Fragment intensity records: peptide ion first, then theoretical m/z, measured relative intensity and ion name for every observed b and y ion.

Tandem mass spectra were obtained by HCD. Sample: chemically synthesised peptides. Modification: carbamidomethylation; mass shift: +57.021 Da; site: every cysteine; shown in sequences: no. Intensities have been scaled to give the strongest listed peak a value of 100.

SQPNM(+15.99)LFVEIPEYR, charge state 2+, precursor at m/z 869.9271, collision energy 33
175.119	15	y1
216.098	25	b2
313.151	1	b3
338.182	40	y2
427.194	9	b4
467.225	3	y3
564.278	92	y4
574.229	1	b5
677.362	44	y5
687.313	2	b6
713.855	1	y11 2+
762.382	13	y12 2+
806.404	61	y6
905.473	75	y7
933.450	1	b8
1052.541	100	y8
1062.492	2	b9
1165.625	45	y9
1312.661	10	y10
1426.703	5	y11
1523.756	13	y12

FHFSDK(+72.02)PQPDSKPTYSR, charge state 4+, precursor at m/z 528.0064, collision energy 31
143.071	2	b2 2+
175.119	31	y1
262.151	7	y2
285.135	43	b2
312.161	44	y5 2+
350.845	4	y9 3+
417.693	6	b6 2+
419.725	7	y7 2+
425.214	8	y3
425.882	2	y11 3+
432.203	16	b3
466.219	12	b7 2+
477.238	3	y8 2+
525.764	100	y9 2+
526.262	39	y4
623.315	77	y5
638.320	17	y11 2+
738.378	6	y12 2+
751.410	7	y6
792.378	2	b13 2+
834.378	43	b6
838.442	10	y7
924.434	3	b15 2+
953.469	13	y8
1050.521	18	y9
1059.489	3	b8

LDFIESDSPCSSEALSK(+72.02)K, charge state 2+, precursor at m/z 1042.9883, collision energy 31
147.113	31	y1
229.118	49	b2
347.229	21	y2
376.187	100	b3
434.261	49	y3
489.271	13	b4
547.345	17	y4
589.790	4	y10 2+
618.313	17	b5
618.382	7	y5
834.457	2	y7
907.404	2	b8

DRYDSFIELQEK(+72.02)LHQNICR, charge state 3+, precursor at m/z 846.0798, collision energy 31
175.119	100	y1
224.620	1	y3 2+
345.671	17	y5 2+
435.199	4	b3
513.730	3	b8 2+
550.226	10	b4
562.277	16	y4
635.322	7	y9 2+
637.258	12	b5
690.335	25	y5
698.823	4	b11 2+
784.326	46	b6
798.881	11	b12 2+
827.394	3	y6
897.410	28	b7
923.952	15	b14 2+
940.478	2	y7
987.981	15	b15 2+
1026.453	48	b8
1045.003	5	b16 2+
1133.052	3	y17 2+
1139.537	4	b9
1267.595	38	b10
1396.638	16	b11
1709.838	5	b13

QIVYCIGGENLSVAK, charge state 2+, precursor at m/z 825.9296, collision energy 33
147.113	17	y1
218.150	29	y2
242.150	74	b2
317.218	11	y3
341.218	39	b3
404.250	29	y4
504.282	11	b4
517.334	11	y5
574.292	3	y11 2+
631.377	15	y6
664.312	2	b5
705.358	2	y13 2+
760.420	6	y7
817.441	29	y8
874.463	100	y9
987.547	45	y10
1147.578	47	y11
1310.641	53	y12
1409.709	38	y13
1522.793	2	y14

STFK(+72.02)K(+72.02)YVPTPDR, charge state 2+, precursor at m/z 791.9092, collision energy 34
175.119	35	y1
189.087	4	b2
336.155	2	b3
387.199	19	y3
488.246	4	y4
536.271	14	b4
585.299	100	y5
624.335	4	y9 2+
684.367	34	y6
736.388	7	b5
847.431	69	y7
1047.547	59	y8
1247.663	21	y9
1394.731	9	y10

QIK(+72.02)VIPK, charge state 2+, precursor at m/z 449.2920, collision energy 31
147.113	39	y1
242.150	4	b2
244.166	100	y2
328.721	6	y5 2+
357.250	18	y3
385.263	3	y6 2+
442.266	3	b3
456.318	11	y4
541.334	4	b4
654.419	1	b5
656.434	18	y5
751.471	1	b6
769.518	3	y6